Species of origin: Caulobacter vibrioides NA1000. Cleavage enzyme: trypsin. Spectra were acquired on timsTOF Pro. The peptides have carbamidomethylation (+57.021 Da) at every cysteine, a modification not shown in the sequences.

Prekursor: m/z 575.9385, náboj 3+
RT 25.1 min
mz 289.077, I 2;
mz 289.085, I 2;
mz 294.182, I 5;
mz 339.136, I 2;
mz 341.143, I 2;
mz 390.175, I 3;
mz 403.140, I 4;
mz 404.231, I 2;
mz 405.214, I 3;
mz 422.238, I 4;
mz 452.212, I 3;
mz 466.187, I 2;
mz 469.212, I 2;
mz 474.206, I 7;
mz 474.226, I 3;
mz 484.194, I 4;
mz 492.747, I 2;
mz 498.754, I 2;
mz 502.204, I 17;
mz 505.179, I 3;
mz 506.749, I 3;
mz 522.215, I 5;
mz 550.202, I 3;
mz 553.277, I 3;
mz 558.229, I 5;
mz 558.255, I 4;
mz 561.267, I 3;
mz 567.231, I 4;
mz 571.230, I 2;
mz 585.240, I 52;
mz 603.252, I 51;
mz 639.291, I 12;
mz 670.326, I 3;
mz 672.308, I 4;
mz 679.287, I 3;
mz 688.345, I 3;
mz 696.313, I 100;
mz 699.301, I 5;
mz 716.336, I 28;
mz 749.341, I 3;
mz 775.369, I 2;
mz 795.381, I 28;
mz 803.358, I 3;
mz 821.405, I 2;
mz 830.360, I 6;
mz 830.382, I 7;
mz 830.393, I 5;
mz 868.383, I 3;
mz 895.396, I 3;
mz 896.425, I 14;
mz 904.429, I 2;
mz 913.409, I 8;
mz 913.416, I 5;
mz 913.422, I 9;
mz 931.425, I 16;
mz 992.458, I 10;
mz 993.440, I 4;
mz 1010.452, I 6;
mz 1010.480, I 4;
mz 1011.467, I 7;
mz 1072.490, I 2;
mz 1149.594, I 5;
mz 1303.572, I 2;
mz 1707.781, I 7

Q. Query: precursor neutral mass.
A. Computed: 1724.794 Da. Method: (m/z − 1.00728) × 3.

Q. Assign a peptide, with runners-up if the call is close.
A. HGGSYTINTVGGCQFK
How sure: secure

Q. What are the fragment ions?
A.
  294.182 y2
  403.140 int(GGCQ)
  404.231 y3-H2O
  405.214 y3-NH3
  422.238 y3
  474.206 a5
  484.194 b5-H2O
  502.204 b5
  506.749 b10-H2O++
  553.277 y10-H2O++
  585.240 b6-H2O
  603.252 b6
  639.291 y5
  679.287 y6-NH3
  688.345 a7
  696.313 y6
  716.336 b7
  795.381 y7
  830.382 b8
  896.425 y8
  913.416 b9-H2O
  931.425 b9
  992.458 y9-H2O
  993.440 y9-NH3
  1010.480 y9

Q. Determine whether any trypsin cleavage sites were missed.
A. Zero.

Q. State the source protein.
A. Fasciclin domain cell surface protein (CCNA_00419, A0A0H3C6U7), residues 121 to 136.